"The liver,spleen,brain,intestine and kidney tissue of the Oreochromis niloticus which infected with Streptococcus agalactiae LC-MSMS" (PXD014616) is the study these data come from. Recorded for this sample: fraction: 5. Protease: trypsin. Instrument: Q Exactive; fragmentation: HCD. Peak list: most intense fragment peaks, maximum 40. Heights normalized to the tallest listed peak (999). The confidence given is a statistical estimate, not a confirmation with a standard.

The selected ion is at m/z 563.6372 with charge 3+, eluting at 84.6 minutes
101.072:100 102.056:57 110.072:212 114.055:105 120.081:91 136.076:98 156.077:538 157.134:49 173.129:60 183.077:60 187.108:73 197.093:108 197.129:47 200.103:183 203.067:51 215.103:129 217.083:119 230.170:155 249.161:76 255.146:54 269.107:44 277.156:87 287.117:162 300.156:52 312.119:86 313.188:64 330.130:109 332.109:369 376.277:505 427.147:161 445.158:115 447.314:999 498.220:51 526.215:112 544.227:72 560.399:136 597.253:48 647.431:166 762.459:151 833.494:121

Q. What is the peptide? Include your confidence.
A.
1. (ac)-ATDDVAQLADSLAK(tmt) (confidence 99%)

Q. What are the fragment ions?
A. {"376.277": "y1", "447.314": "y2", "560.399": "y3", "647.431": "y4", "762.459": "y5", "833.494": "y6", "114.055": "b1", "215.103": "b2", "330.130": "b3", "445.158": "b4", "544.227": "b5", "197.093": "b2-H2O", "312.119": "b3-H2O", "427.147": "b4-H2O", "526.215": "b5-H2O", "597.253": "b6-H2O", "187.108": "a2", "200.103": "int AQ", "203.067": "int DS", "217.083": "int TD", "300.156": "int LAD", "313.188": "int AQL", "332.109": "int TDD", "101.072": "imm. Q", "230.170": "cleaved tag"}

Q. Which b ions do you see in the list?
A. b1, b2, b3, b4 and b5.

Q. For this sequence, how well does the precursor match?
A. Theory gives m/z 563.6350; the error is then +3.9 ppm.

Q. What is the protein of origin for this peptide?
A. Ran GTPase-activating protein 1 (RANGAP1, A0A669EC60), residues 2 to 15.